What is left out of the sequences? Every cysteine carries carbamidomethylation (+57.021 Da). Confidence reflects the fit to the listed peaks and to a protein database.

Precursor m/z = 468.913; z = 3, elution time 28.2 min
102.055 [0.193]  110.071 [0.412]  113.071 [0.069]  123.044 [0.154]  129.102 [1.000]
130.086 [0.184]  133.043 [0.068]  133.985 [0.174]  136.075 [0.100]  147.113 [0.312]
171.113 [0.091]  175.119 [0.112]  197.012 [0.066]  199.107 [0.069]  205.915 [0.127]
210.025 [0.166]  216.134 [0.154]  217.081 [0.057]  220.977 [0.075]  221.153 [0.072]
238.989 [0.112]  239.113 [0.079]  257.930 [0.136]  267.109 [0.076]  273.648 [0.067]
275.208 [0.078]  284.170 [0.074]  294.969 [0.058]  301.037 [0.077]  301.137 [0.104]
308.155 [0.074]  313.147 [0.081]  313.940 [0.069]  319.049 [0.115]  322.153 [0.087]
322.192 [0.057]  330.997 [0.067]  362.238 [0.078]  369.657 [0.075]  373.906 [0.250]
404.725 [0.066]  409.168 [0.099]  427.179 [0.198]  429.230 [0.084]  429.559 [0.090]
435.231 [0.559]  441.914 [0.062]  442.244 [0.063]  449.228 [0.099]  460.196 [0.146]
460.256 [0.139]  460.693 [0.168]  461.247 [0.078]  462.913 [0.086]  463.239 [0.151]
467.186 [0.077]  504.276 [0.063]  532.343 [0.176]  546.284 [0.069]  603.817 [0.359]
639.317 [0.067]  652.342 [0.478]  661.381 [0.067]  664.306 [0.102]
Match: TPCRGATEGLSKK
Posterior probability: 99%
Modified residues: only the fixed ones
Elemental formula: C57H101N19O20S
Cleavages seen: 8 of 12
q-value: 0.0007
Protein's organism: Homo sapiens
Observed mass: 1403.717 Da
Order not shown by the fragments: C3-A6, G9-L10
Fragment annotation:
102.055,imm. E
129.102,y1-18
130.086,y1-17
133.043,imm. C(cam)
147.113,y1
171.113,a2
199.107,b2
275.208,y2
313.147,b6-18^2
322.153,b6^2
322.192,y6-18^2
362.238,y3
435.231,y12^3
462.913,precursor-18^3
463.239,precursor-17^3
532.343,y5
603.817,y11^2
652.342,y12^2
661.381,y6

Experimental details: The study's record names Homo sapiens and Mus musculus. The protease used was trypsin. These spectra were measured on Q Exactive.